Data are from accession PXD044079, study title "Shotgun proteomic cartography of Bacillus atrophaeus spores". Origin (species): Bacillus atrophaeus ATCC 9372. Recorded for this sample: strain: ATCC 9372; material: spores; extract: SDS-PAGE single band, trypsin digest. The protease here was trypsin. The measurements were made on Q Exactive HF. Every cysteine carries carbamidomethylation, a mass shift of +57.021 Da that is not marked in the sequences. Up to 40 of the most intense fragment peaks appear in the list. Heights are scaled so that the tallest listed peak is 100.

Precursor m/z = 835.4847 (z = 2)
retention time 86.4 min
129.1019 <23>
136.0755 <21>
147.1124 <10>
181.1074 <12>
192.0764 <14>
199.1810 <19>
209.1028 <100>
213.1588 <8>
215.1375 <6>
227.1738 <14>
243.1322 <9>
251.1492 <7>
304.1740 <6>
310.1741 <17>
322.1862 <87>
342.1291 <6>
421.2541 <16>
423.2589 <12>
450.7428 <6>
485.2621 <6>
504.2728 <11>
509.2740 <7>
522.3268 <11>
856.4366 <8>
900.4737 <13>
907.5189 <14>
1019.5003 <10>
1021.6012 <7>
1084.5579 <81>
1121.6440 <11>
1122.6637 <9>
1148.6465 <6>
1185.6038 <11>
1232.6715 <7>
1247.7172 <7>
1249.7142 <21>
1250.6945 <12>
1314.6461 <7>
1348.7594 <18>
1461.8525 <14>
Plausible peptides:
* AHLVQTIGNTIVLYK 99%
Modified residues: none
Precursor error: -0.9 ppm
Matched intensity: 64%
Bond coverage: 9 of 14
Order taken from the database: A1-H2, T6-I7, G8-I11
Fragment ions:
y1-H2O: 129.1019
imm Y: 136.0755
y1: 147.1124
a2: 181.1074
b2: 209.1028
int. LV: 213.1588
int. TI: 215.1375
int. HL: 251.1492
b3-H2O: 304.1740
y2: 310.1741
b3: 322.1862
b4: 421.2541
y3: 423.2589
b10-H2O^2: 509.2740
y4: 522.3268
y8: 907.5189
y10: 1121.6440
b11: 1148.6465
y11-NH3: 1232.6715
b12: 1247.7172
y11: 1249.7142
y12: 1348.7594
y13: 1461.8525
Probably mixed in: LLEETPSPALDSEIR, charge 2, m/z 835.44; its peaks: b2 227.1738, b4 485.2621, y4 504.2728, y8 900.4737, y10 1084.5579, y11 1185.6038, y12 1314.6461